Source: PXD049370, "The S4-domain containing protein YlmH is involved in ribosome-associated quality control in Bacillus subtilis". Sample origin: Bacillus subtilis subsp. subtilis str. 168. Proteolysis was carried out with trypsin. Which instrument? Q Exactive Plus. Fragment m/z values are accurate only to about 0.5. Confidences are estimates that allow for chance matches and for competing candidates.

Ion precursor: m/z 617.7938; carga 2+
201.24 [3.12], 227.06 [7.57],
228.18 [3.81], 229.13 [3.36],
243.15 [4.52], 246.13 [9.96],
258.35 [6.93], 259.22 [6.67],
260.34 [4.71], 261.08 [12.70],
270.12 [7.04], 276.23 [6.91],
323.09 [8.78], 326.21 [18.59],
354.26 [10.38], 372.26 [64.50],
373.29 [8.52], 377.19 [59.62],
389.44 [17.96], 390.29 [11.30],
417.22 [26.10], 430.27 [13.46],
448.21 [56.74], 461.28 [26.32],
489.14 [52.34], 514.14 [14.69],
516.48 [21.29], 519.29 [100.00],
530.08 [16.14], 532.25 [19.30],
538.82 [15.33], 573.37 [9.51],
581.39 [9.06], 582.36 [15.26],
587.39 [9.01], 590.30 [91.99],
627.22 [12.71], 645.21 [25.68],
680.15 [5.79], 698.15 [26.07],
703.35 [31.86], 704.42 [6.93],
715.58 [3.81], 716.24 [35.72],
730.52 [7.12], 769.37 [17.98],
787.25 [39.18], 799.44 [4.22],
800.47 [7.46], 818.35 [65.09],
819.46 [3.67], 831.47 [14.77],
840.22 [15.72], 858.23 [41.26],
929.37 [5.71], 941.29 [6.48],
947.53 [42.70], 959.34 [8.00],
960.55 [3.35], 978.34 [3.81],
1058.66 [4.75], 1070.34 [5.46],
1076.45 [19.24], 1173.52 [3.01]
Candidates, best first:
1. ASEEDLAAATEK 99%
Formula: C50H83N13O23; Mass error: +0.5 ppm; Intensity explained: 65%; Bond coverage: 10 of 11; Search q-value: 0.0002; Observed mass: 1233.573 Da; Order taken from the database: E11-K12
What each peak is:
201.24 [3.12] [n/a], 227.06 [7.57] [n/a],
228.18 [3.81] [n/a], 229.13 [3.36] [n/a],
243.15 [4.52] [n/a], 246.13 [9.96] [n/a],
258.35 [6.93] [n/a], 259.22 [6.67] [n/a],
260.34 [4.71] [n/a], 261.08 [12.70] [n/a],
270.12 [7.04] [b3-18], 276.23 [6.91] [y2],
323.09 [8.78] [n/a], 326.21 [18.59] [n/a],
354.26 [10.38] [n/a], 372.26 [64.50] [n/a],
373.29 [8.52] [n/a], 377.19 [59.62] [y3],
389.44 [17.96] [n/a], 390.29 [11.30] [n/a],
417.22 [26.10] [b4], 430.27 [13.46] [y4-18],
448.21 [56.74] [y4], 461.28 [26.32] [n/a],
489.14 [52.34] [n/a], 514.14 [14.69] [b5-18],
516.48 [21.29] [n/a], 519.29 [100.00] [y5],
530.08 [16.14] [n/a], 532.25 [19.30] [b5],
538.82 [15.33] [y10^2], 573.37 [9.51] [y11-18^2 or y6-17],
581.39 [9.06] [n/a], 582.36 [15.26] [y11^2],
587.39 [9.01] [n/a], 590.30 [91.99] [y6],
627.22 [12.71] [b6-18], 645.21 [25.68] [b6],
680.15 [5.79] [n/a], 698.15 [26.07] [n/a],
703.35 [31.86] [y7], 704.42 [6.93] [y7 13C],
715.58 [3.81] [n/a], 716.24 [35.72] [b7],
730.52 [7.12] [n/a], 769.37 [17.98] [b8-18],
787.25 [39.18] [b8], 799.44 [4.22] [n/a],
800.47 [7.46] [y8-18], 818.35 [65.09] [y8],
819.46 [3.67] [y8 13C], 831.47 [14.77] [n/a],
840.22 [15.72] [n/a], 858.23 [41.26] [b9],
929.37 [5.71] [y9-18], 941.29 [6.48] [b10-18],
947.53 [42.70] [y9], 959.34 [8.00] [b10],
960.55 [3.35] [n/a], 978.34 [3.81] [n/a],
1058.66 [4.75] [n/a], 1070.34 [5.46] [b11-18],
1076.45 [19.24] [y10], 1173.52 [3.01] [n/a]